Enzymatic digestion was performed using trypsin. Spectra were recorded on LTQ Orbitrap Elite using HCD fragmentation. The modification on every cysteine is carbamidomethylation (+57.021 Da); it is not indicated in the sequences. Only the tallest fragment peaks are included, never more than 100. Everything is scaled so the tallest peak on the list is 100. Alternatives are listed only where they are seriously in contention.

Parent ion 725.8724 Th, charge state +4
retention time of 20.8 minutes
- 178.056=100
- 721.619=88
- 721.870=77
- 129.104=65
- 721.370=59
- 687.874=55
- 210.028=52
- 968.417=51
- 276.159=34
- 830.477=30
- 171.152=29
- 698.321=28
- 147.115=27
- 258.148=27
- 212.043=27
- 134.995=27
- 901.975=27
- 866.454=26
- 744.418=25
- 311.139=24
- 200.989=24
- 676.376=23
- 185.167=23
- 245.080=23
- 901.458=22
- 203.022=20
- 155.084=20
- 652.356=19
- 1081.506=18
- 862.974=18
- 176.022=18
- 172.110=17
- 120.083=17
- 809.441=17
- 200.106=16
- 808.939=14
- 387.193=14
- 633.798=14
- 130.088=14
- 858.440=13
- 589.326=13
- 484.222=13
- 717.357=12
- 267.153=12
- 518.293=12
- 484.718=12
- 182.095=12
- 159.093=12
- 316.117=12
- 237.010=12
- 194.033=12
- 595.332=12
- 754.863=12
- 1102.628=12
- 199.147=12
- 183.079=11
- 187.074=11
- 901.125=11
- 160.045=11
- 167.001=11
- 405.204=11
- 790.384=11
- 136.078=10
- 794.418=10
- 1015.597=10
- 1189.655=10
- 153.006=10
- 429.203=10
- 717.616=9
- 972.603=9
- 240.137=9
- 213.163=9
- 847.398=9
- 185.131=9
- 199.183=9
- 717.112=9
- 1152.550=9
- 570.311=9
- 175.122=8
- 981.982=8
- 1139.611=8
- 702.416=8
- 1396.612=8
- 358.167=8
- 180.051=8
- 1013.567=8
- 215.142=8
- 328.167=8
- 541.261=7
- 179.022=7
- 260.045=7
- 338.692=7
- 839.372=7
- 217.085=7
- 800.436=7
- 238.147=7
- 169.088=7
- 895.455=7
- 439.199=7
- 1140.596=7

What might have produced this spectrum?
  QAQQERDELADEIANSSGKGALALEEK	fairly confident

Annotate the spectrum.
y1-H2O: 129.104
y1-NH3: 130.088
y1: 147.115
a2: 172.110
b2-H2O: 182.095
b2-NH3: 183.079
internal LA: 185.131
internal AD: 187.074
b2: 200.106
internal DE-CO: 217.085
internal DE: 245.080
y2-H2O: 258.148
y2: 276.159
b3-NH3: 311.139
internal ADE: 316.117
b3: 328.167
internal DEL: 358.167
y3-H2O: 387.193
y3: 405.204
internal DELA: 429.203
b4-NH3: 439.199
b8-H2O²⁺: 484.222
b8-NH3²⁺: 484.718
y4: 518.293
b9-NH3²⁺: 541.261
y5: 589.326
y12²⁺: 595.332
b11-H2O²⁺: 633.798
y13²⁺: 652.356
y14²⁺: 687.874
b12-H2O²⁺: 698.321
y6: 702.416
prec-H2O⁴⁺: 721.370
prec-NH3⁴⁺: 721.619
prec-NH3⁴⁺ M+1: 721.870
y15²⁺: 744.418
b13-H2O²⁺: 754.863
b14-H2O²⁺: 790.384
y16²⁺: 808.939
y16²⁺ M+1: 809.441
y8: 830.477
b7-NH3: 839.372
b15-H2O²⁺: 847.398
y24³⁺: 858.440
y17²⁺: 866.454
y25³⁺: 901.125
y25³⁺ M+1: 901.458
y18²⁺: 901.975
b8-NH3: 968.417
y10: 1015.597
b9-NH3: 1081.506
y11: 1102.628
b10-NH3: 1152.550
y12: 1189.655
b12-NH3: 1396.612

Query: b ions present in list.
b2 and b3.

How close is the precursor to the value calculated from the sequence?
The calculated value is m/z 725.8613, and the resulting error is +15.4 ppm.

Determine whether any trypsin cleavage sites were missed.
The chain stayed uncut after R6 and K19, which makes 2.

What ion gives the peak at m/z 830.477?
The ion y8 gives the peak at m/z 830.477; it corresponds to the last 8 residues (GALALEEK), charge 1+.